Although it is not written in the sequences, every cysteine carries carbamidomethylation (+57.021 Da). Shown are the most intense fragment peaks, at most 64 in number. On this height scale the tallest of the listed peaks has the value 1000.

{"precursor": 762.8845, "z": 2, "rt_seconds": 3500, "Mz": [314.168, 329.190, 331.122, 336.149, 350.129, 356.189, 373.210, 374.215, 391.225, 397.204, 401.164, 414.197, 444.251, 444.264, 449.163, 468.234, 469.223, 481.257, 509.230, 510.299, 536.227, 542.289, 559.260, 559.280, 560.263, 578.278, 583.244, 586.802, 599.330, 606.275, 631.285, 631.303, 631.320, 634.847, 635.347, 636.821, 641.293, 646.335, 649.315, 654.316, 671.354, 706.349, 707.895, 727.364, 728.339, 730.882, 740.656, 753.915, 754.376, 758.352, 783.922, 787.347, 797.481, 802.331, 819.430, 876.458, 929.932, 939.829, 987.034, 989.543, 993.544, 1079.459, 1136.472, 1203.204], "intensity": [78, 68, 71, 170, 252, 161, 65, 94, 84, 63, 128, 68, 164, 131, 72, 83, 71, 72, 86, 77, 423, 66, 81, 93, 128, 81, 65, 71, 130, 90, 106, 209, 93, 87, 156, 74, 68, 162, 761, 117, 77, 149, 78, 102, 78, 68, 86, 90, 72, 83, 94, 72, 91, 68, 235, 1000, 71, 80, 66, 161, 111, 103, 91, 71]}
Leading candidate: AYTAELLGFDAPTR
Match confidence: secure, 98%
Other possibilities: n/a
Monoisotopic mass: 1523.7620 Da; Cleavages seen: 8 of 13
Matched peaks:
373.210: y3
444.251: y4
559.280: y5
706.349: y6
876.458: y8
989.543: y9
727.364: y13 2+
336.149: b3
536.227: b5
649.315: b6
819.430: b8
356.189: y3-NH3
586.802: y11-NH3 2+
636.821: y12-H2O 2+
631.303: b6-H2O
754.376: precursor-NH3 2+
314.168: AEL internal

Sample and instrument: Proteins were subjected to digestion with trypsin.